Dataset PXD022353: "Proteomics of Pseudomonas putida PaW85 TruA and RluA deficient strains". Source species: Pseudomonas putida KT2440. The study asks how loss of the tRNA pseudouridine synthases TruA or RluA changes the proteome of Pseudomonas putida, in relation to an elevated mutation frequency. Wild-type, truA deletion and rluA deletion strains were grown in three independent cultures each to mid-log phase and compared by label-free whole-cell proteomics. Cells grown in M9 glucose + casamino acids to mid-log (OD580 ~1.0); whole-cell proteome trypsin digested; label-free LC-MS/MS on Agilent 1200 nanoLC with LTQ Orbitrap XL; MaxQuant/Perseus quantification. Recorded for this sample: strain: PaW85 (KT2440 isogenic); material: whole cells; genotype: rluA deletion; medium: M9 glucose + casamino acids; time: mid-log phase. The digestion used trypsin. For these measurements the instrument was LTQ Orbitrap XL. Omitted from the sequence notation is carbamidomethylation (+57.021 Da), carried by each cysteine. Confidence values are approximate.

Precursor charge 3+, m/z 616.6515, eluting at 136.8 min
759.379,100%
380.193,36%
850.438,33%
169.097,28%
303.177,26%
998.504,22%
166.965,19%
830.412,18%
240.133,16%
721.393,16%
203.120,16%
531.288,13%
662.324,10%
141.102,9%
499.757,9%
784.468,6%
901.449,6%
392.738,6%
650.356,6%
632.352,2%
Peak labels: int PA-CO (141.102), int PA (169.097), int PAA (240.133), y3 (303.177), y7++ (380.193), y10++ (499.757), y5 (531.288), b6-H2O (632.352), b6 (650.356), y6 (662.324), b7 (721.393), y7 (759.379), y8 (830.412), b8 (850.438), y9 (901.449), y10 (998.504)
Potential peptides:
1. GHQLTLAEPAAPMLDGAR (confidence 0.99)
Modified residues: none
Chemical formula: C79H130N24O25S
Calculated mass: 1846.9360 Da
Explained intensity: 88%
Bond coverage: 9 of 17
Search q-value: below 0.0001
Order taken from the database: G1-L6, L14-D15, G16-R18